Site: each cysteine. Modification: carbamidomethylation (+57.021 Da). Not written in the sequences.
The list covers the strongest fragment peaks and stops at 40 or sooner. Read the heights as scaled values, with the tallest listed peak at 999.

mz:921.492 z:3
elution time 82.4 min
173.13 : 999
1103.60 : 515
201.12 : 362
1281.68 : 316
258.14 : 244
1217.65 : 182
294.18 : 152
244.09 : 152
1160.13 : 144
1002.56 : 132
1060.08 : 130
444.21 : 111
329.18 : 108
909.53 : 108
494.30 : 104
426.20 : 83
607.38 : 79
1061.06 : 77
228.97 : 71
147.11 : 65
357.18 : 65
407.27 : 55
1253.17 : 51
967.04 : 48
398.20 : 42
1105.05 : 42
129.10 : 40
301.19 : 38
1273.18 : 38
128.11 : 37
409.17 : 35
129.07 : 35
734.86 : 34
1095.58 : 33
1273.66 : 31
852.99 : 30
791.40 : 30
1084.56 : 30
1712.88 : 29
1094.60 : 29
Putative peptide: SIGADISDADINSIRDLANTILSLFK
Confidence: 99%
Next best: none found
Calculated monoisotopic mass: 2761.4498 Da; Share of listed intensity explained: 89%; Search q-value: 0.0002; Residues the ladder does not order: S1-I2, N12-I21
Assigned peaks: 147.11 y(1) +K, 294.18 y(2) +F, 407.27 y(3) +L, 494.30 y(4) +S, 607.38 y(5) +L, 852.99 y(15)^2, 909.53 y(16)^2 +I, 967.04 y(17)^2 +D, 1002.56 y(18)^2 +A, 1060.08 y(19)^2 +D, 1103.60 y(20)^2 +S, 1160.13 y(21)^2 +I, 1217.65 y(22)^2 +D, 1253.17 y(23)^2 +A, 1281.68 y(24)^2 +G, 201.12 b(2) +SI, 258.14 b(3) +G, 329.18 b(4) +A, 444.21 b(5) +D, 129.10 y(1)-H2O, 1094.60 y(20)-H2O^2, 426.20 b(5)-H2O, 173.13 a(2), 301.19 a(4), 129.07 internal-GA, 244.09 internal-GAD, 357.18 internal-IGAD

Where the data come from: Recorded for this sample: organism: Metallosphaera javensis and Candidatus Micrarchaeota ARM-1; material: whole cells; treatment: co-culture with symbiont ARM-1. Enzyme used for proteolysis: trypsin. Instrument = Orbitrap Exploris 480; fragmentation = HCD.